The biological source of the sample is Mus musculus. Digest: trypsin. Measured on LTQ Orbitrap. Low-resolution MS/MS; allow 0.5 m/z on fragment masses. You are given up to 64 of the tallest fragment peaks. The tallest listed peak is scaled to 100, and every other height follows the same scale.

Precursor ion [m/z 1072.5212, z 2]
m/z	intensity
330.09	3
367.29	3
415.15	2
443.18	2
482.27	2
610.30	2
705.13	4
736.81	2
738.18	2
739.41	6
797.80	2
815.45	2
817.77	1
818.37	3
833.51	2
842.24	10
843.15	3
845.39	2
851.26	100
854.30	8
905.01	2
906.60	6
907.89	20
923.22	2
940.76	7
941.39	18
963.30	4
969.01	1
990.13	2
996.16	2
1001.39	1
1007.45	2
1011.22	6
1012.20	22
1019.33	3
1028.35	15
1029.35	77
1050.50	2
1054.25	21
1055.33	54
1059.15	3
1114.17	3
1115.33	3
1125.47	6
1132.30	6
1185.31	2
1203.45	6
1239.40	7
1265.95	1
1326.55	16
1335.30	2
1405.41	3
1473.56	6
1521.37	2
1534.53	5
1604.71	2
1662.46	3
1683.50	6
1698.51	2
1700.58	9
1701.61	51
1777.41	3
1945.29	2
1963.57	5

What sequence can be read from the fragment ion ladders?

Precursor neutral mass is 2143.028 Da (m/z 1072.5212, charge state 2+).

The y series is read from the C-terminus and starts from water plus a proton (19.018):
y? 367.29: +348.27 = an unassigned stretch
y? 610.30: +243.01 = perhaps D + K/Q, or E + N, or G + W, or R + S (order unknown)
y? 739.41: +129.11 = E
y? 854.30: +114.89 = D
y? 941.39: +87.09 = S
y? 1012.20: +70.81 = A
y? 1125.47: +113.27 = L/I
y? 1239.40: +113.93 = N
y? 1326.55: +87.15 = S
y? 1473.56: +147.01 = F
y? 1604.71: +131.15 = M
y? 1701.61: +96.90 = P
End of the y ladder to MH+: 442.43 = an unassigned stretch

b ions: N-terminus first, starting mass one proton (1.007):
b? 330.09: +329.08 = an unassigned stretch
b? 443.18: +113.09 = L/I
b? 818.37: +375.19 = an unassigned stretch
b? 1019.33: +200.96 = perhaps N + S (order unknown)
b? 1132.30: +112.97 = L/I
b? 1203.45: +71.15 = A
b? 1405.41: +201.96 = perhaps A + M, or D + S, or T + T (order unknown)
b? 1534.53: +129.12 = E
b? 1662.46: +127.93 = K/Q
b? 1777.41: +114.95 = D
b? 1963.57: +186.16 = perhaps W, or A + D, or E + G, or S + V (order unknown)
Last b -> MH+ - H2O (whole peptide): 162.45 = an unassigned stretch

Sequence with mass gaps: [329.08 Da]LPMFSNLASDE(K/Q)D[186.16 Da][162.45 Da]. L = Leu or Ile.

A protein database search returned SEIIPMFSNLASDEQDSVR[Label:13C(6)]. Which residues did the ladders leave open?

329.08 = SEI (calculated 329.159)
186.16 = SV (calculated 186.100)
162.45 = R[Label:13C(6)] (calculated 162.121)
Whole peptide: calculated 2143.020 Da, measured 2143.028.

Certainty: very high, 99%
Marked peaks: y3 (367.29); y5 (610.30); y6 (739.41); y7 (854.30); y8 (941.39); y9 (1012.20); y10 (1125.47); y11 (1239.40); y12 (1326.55); y13 (1473.56); y14 (1604.71); y15 (1701.61); y15^2 (851.26); y16^2 (907.89); y18^2 (1029.35); b3 (330.09); b4 (443.18); b7 (818.37); b9 (1019.33); b10 (1132.30); b11 (1203.45); b13 (1405.41); b14 (1534.53); b15 (1662.46); b16 (1777.41); b18 (1963.57); y15-18 (1683.50); y15-18^2 (842.24); b9-18 (1001.39); b11-18 (1185.31); a4 (415.15)